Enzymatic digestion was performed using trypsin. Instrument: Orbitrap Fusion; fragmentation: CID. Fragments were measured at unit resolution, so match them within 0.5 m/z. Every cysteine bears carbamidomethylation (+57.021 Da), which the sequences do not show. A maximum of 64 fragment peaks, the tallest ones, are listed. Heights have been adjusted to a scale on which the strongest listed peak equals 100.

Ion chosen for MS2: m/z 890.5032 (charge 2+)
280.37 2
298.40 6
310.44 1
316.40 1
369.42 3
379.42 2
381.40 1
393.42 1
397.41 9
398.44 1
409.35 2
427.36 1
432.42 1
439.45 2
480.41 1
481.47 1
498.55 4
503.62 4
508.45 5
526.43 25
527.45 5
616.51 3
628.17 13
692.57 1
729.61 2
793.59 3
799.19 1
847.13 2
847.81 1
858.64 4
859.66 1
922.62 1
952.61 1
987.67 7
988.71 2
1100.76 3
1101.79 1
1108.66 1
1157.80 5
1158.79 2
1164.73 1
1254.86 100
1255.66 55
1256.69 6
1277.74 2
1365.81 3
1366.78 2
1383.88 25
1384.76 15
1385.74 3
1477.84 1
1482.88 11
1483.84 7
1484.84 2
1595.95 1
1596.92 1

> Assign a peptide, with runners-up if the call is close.
SPIVEPGLEELLAEGVK
Match probability: 0.99

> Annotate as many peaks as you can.
ion	m/z
y12+	1254.86
b5+	526.43
y13+	1383.88
y13+ isotope	1384.76
y12++	628.17
y14+	1482.88
b4+	397.41
y9+	987.67
y14+ isotope	1483.84
b3+	298.40
b5-H2O+	508.45
y11+	1157.80
b5+ isotope	527.45
y8+	858.64
a5+	498.55
a4+	369.42
b8+	793.59
y13-H2O+	1365.81
y10+	1100.76
y6+	616.51
y11+ isotope	1158.79
b3-H2O+	280.37
y9+ isotope	988.71
y7+	729.61
b4-H2O+	379.42
y4+	432.42
y8+ isotope	859.66
b11+	1164.73
y10+ isotope	1101.79
b9+	922.62
b4+ isotope	398.44